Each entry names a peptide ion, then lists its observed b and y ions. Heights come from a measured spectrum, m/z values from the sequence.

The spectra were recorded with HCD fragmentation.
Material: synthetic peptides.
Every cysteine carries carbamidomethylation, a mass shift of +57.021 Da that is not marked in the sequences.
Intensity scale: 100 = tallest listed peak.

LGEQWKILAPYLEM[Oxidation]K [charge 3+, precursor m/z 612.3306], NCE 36
- 1093.596 | 11 <y_9>
- 1039.594 | 13 <b_9>
- 980.512 | 14 <y_8>
- 968.556 | 15 <b_8>
- 867.428 | 27 <y_7>
- 855.472 | 60 <b_7>
- 796.391 | 100 <y_6>
- 742.388 | 40 <b_6>
- 699.338 | 55 <y_5>
- 614.293 | 27 <b_5>
- 536.275 | 48 <y_4>
- 428.214 | 23 <b_4>
- 423.191 | 22 <y_3>
- 398.699 | 72 <y_6^2>
- 300.155 | 11 <b_3>
- 294.148 | 51 <y_2>
- 171.113 | 23 <b_2>
- 147.113 | 11 <y_1>

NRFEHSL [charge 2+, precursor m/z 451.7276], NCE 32
- 771.353 | 4 <b_6>
- 684.321 | 31 <b_5>
- 632.304 | 2 <y_5>
- 547.262 | 100 <b_4>
- 418.220 | 6 <b_3>
- 386.180 | 48 <b_6^2>
- 356.193 | 5 <y_3>
- 342.664 | 72 <b_5^2>
- 271.151 | 7 <b_2>
- 219.134 | 25 <y_2>
- 132.102 | 11 <y_1>
- 110.071 | 58 <immonium H>

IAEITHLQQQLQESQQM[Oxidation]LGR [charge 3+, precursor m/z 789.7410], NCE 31
- 1589.770 | 4 <y_13>
- 1532.807 | 3 <b_13>
- 1461.711 | 4 <y_12>
- 1403.764 | 8 <b_12>
- 1333.653 | 7 <y_11>
- 1275.706 | 29 <b_11>
- 1205.594 | 27 <y_10>
- 1162.621 | 63 <b_10>
- 1127.566 | 9 <y_19^2>
- 1092.510 | 84 <y_9>
- 1092.047 | 8 <y_18^2>
- 1034.563 | 58 <b_9>
- 1027.526 | 2 <y_17^2>
- 970.984 | 5 <y_16^2>
- 964.452 | 100 <y_8>
- 920.460 | 8 <y_15^2>
- 906.504 | 69 <b_8>
- 835.409 | 92 <y_7>
- 810.423 | 5 <b_14^2>
- 778.446 | 40 <b_7>
- 766.907 | 6 <b_13^2>
- 748.377 | 33 <y_6>
- 731.359 | 10 <y_12^2>
- 665.362 | 33 <b_6>
- 638.356 | 18 <b_11^2>
- 620.318 | 52 <y_5>
- 603.301 | 10 <y_10^2>
- 581.814 | 50 <b_10^2>
- 528.303 | 5 <b_5>
- 517.785 | 35 <b_9^2>
- 492.260 | 33 <y_4>
- 453.756 | 8 <b_8^2>
- 427.255 | 5 <b_4>
- 418.208 | 6 <y_7^2>
- 374.692 | 2 <y_6^2>
- 345.224 | 37 <y_3>
- 314.171 | 44 <b_3>
- 232.140 | 62 <y_2>
- 185.128 | 80 <b_2>
- 175.119 | 17 <y_1>

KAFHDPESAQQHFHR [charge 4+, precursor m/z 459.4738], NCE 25
- 676.311 | 9 <y_11^2>
- 620.291 | 4 <b_11^2>
- 618.797 | 78 <y_10^2>
- 599.294 | 22 <b_5>
- 596.305 | 7 <y_4>
- 570.271 | 27 <y_9^2>
- 569.598 | 38 <y_14^3>
- 556.262 | 2 <b_10^2>
- 545.919 | 11 <y_13^3>
- 505.749 | 31 <y_8^2>
- 496.896 | 7 <y_12^3>
- 492.233 | 2 <b_9^2>
- 484.267 | 9 <b_4>
- 462.233 | 4 <y_7^2>
- 459.246 | 71 <y_3>
- 451.209 | 24 <y_11^3>
- 413.863 | 2 <b_11^3>
- 413.198 | 67 <b_7^2>
- 412.867 | 100 <y_10^3>
- 312.178 | 4 <y_2>
- 300.150 | 49 <b_5^2>
- 298.656 | 4 <y_4^2>
- 242.637 | 7 <b_4^2>
- 175.119 | 9 <y_1>

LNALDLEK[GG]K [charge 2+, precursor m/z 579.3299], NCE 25
- 1044.568 | 18 <y_8>
- 1011.547 | 8 <b_8>
- 930.525 | 94 <y_7>
- 859.488 | 60 <y_6>
- 769.409 | 2 <b_7>
- 746.404 | 100 <y_5>
- 640.366 | 2 <b_6>
- 631.377 | 29 <y_4>
- 527.282 | 10 <b_5>
- 522.788 | 25 <y_8^2>
- 518.293 | 19 <y_3>
- 465.766 | 9 <y_7^2>
- 430.248 | 3 <y_6^2>
- 412.255 | 10 <b_4>
- 389.251 | 16 <y_2>
- 299.171 | 61 <b_3>
- 228.134 | 63 <b_2>
- 147.113 | 10 <y_1>

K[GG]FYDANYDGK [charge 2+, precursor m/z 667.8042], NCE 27
- 1188.496 | 2 <b_9>
- 1131.474 | 10 <b_8>
- 1092.463 | 27 <y_9>
- 1016.447 | 5 <b_7>
- 945.395 | 89 <y_8>
- 853.384 | 5 <b_6>
- 782.332 | 30 <y_7>
- 739.341 | 5 <b_5>
- 668.304 | 100 <b_4>
- 667.305 | 22 <y_6>
- 596.267 | 8 <y_5>
- 553.277 | 16 <b_3>
- 482.225 | 9 <y_4>
- 390.214 | 24 <b_2>
- 319.161 | 12 <y_3>
- 204.134 | 24 <y_2>
- 147.113 | 4 <y_1>

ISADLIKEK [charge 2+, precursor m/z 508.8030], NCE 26
- 903.515 | 100 <y_8>
- 870.493 | 6 <b_8>
- 816.483 | 76 <y_7>
- 745.445 | 24 <y_6>
- 630.419 | 14 <y_5>
- 613.356 | 3 <b_6>
- 517.334 | 16 <y_4>
- 452.261 | 58 <y_8^2>
- 408.745 | 27 <y_7^2>
- 404.250 | 14 <y_3>
- 387.187 | 14 <b_4>
- 373.226 | 2 <y_6^2>
- 371.229 | 2 <b_7^2>
- 276.155 | 6 <y_2>
- 201.123 | 36 <b_2>
- 147.113 | 7 <y_1>

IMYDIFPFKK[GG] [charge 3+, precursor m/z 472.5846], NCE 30
- 1008.551 | 5 <y_7>
- 893.524 | 4 <y_6>
- 780.440 | 15 <y_5>
- 636.306 | 6 <b_5>
- 633.372 | 100 <y_4>
- 536.319 | 19 <y_3>
- 523.222 | 32 <b_4>
- 408.195 | 2 <b_3>
- 390.724 | 4 <y_5^2>
- 389.251 | 22 <y_2>
- 317.190 | 32 <y_4^2>
- 261.156 | 4 <y_1>
- 245.132 | 19 <b_2>

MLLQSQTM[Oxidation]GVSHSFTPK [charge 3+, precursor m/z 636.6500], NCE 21
- 888.951 | 13 <y_16^2>
- 881.419 | 4 <b_16^2>
- 832.409 | 100 <y_15^2>
- 803.405 | 4 <y_7>
- 775.867 | 60 <y_14^2>
- 711.838 | 62 <y_13^2>
- 668.322 | 9 <y_12^2>
- 604.292 | 8 <y_11^2>
- 573.307 | 2 <b_5>
- 553.769 | 2 <y_10^2>
- 486.274 | 9 <b_4>
- 480.251 | 2 <y_9^2>
- 358.216 | 17 <b_3>
- 245.132 | 58 <b_2>
- 244.166 | 4 <y_2>

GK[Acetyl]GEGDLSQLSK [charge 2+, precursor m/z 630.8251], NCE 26
- 1114.537 | 2 <b_11>
- 1033.516 | 100 <y_10>
- 1027.505 | 3 <b_10>
- 976.495 | 12 <y_9>
- 914.421 | 2 <b_9>
- 847.452 | 30 <y_8>
- 790.430 | 5 <y_7>
- 699.331 | 2 <b_7>
- 675.404 | 9 <y_6>
- 602.314 | 8 <y_11^2>
- 586.247 | 2 <b_6>
- 562.320 | 11 <y_5>
- 557.772 | 3 <b_11^2>
- 475.287 | 4 <y_4>
- 414.198 | 8 <b_4>
- 347.229 | 7 <y_3>
- 285.156 | 13 <b_3>
- 234.145 | 12 <y_2>
- 228.134 | 53 <b_2>
- 147.113 | 3 <y_1>

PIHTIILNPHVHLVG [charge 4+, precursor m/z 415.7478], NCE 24
- 902.546 | 2 <b_8>
- 872.474 | 3 <y_8>
- 788.503 | 3 <b_7>
- 758.431 | 6 <y_7>
- 686.896 | 100 <b_12^2>
- 675.419 | 9 <b_6>
- 656.890 | 2 <y_12^2>
- 618.367 | 13 <b_11^2>
- 606.367 | 3 <y_11^2>
- 568.832 | 8 <b_10^2>
- 562.335 | 8 <b_5>
- 549.825 | 18 <y_10^2>
- 524.319 | 5 <y_5>
- 521.644 | 2 <y_14^3>
- 495.961 | 18 <b_13^3>
- 493.283 | 10 <y_9^2>
- 483.949 | 2 <y_13^3>
- 458.266 | 91 <b_12^3>
- 451.777 | 6 <b_8^2>
- 449.251 | 15 <b_4>
- 436.741 | 8 <y_8^2>
- 425.251 | 2 <y_4>
- 394.755 | 2 <b_7^2>
- 379.719 | 5 <y_7^2>
- 348.203 | 11 <b_3>
- 338.213 | 4 <b_6^2>
- 288.192 | 2 <y_3>
- 281.671 | 4 <b_5^2>
- 225.129 | 3 <b_4^2>
- 211.144 | 3 <b_2>
- 175.108 | 28 <y_2>
- 174.605 | 2 <b_3^2>

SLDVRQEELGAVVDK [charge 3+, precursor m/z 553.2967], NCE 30
- 1070.548 | 1 <b_9>
- 959.504 | 1 <y_9>
- 957.464 | 12 <b_8>
- 830.462 | 3 <y_8>
- 828.421 | 4 <b_7>
- 785.925 | 3 <y_14^2>
- 729.383 | 100 <y_13^2>
- 701.419 | 10 <y_7>
- 671.870 | 29 <y_12^2>
- 622.336 | 7 <y_11^2>
- 588.335 | 24 <y_6>
- 571.320 | 1 <b_5>
- 531.314 | 4 <y_5>
- 479.235 | 2 <b_8^2>
- 460.277 | 6 <y_4>
- 361.208 | 11 <y_3>
- 316.150 | 6 <b_3>
- 262.140 | 12 <y_2>
- 201.123 | 16 <b_2>
- 147.113 | 7 <y_1>

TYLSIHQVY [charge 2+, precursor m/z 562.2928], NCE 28
- 1022.531 | 4 <y_8>
- 942.504 | 21 <b_8>
- 859.467 | 100 <y_7>
- 843.436 | 19 <b_7>
- 746.383 | 46 <y_6>
- 715.377 | 4 <b_6>
- 659.351 | 6 <y_5>
- 546.267 | 21 <y_4>
- 511.769 | 1 <y_8^2>
- 471.756 | 4 <b_8^2>
- 465.234 | 3 <b_4>
- 430.237 | 4 <y_7^2>
- 422.222 | 12 <b_7^2>
- 409.208 | 3 <y_3>
- 378.202 | 8 <b_3>
- 281.150 | 3 <y_2>
- 265.118 | 84 <b_2>
- 182.081 | 35 <y_1>